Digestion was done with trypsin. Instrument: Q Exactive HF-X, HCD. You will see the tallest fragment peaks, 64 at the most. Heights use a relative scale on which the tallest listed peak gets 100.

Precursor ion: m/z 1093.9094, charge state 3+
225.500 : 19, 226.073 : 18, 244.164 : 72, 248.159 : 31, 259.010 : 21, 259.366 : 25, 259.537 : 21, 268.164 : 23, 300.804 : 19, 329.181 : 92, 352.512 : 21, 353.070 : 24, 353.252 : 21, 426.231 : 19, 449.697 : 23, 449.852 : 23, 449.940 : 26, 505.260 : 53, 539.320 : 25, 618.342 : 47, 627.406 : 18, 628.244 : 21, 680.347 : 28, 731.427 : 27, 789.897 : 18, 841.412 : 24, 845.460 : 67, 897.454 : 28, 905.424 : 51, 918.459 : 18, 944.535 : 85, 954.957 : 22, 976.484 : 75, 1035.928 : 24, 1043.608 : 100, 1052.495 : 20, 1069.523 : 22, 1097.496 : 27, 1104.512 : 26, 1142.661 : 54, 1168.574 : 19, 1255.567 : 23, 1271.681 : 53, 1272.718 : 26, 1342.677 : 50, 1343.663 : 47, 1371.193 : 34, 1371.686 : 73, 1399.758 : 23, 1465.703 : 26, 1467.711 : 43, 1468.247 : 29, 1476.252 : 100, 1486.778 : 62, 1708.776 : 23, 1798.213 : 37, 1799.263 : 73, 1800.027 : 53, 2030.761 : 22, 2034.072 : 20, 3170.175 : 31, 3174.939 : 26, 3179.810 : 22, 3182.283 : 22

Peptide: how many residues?
Length: 30 residues.

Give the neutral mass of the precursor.
Applying (m/z − 1.00728) × 3 yields 3278.706 Da.

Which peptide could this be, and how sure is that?
* TNLPLGPSIDTHGETFLSQEVVVNLLQETK (99%)

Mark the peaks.
248.16 y(2) | 268.16 internal PLG | 329.18 b(3) | 426.23 b(4) | 505.26 y(4) | 539.32 b(5) | 618.34 y(5) | 731.43 y(6) | 845.46 y(7) | 897.45 b(17)^2+ | 944.54 y(8) | 1043.61 y(9) | 1069.52 b(20)^2+ | 1142.66 y(10) | 1168.57 b(22)^2+ | 1342.68 y(24)^2+ | 1371.19 y(25)^2+ | 1371.69 y(25)^2+ 13C | 1399.76 y(12) | 1476.25 y(27)^2+ | 1486.78 y(13) | 2034.07 y(18)

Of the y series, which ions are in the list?
y2, y4, y5, y6, y7, y8, y9, y10, y12, y13, y18, y24, y25 and y27.